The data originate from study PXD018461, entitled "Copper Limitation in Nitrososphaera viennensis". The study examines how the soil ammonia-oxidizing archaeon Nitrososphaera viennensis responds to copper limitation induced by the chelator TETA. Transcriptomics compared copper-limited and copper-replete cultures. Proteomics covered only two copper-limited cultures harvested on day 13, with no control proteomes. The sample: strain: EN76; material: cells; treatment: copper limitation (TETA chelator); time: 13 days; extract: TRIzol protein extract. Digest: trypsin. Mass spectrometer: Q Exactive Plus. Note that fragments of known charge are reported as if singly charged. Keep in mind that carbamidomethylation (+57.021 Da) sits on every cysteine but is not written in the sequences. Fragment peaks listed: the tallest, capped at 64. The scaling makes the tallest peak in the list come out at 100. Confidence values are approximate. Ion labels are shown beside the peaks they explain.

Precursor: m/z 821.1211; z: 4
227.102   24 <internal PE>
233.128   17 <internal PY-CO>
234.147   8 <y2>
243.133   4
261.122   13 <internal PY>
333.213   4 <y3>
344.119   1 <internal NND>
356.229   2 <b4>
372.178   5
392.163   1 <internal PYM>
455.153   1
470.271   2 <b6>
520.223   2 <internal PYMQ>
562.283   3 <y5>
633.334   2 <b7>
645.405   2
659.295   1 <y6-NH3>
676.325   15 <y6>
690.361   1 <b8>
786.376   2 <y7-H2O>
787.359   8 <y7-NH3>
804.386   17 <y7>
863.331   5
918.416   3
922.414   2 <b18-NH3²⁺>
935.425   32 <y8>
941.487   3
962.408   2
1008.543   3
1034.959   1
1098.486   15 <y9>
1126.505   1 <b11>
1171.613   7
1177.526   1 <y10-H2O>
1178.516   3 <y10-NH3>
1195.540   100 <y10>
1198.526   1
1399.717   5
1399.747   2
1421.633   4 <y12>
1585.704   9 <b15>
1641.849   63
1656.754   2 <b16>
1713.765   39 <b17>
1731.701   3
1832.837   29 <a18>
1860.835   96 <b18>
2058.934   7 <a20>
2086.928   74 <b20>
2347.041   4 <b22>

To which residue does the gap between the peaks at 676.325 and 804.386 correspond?
The gap equals 128.061 and corresponds to glutamine (Q), which has a residue mass of 128.059.

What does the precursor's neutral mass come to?
3280.455 Da, from (m/z − 1.00728) × 4.

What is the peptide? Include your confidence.
KGVAGGYGCFESRTDAGFPEPYMQNNDVSK (very high)

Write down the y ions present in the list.
y2, y3, y5, y6, y7, y8, y9, y10 and y12.

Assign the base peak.
Assignment for m/z 1195.540: y10, i.e. the last 10 residues (PYMQNNDVSK), charge 1+.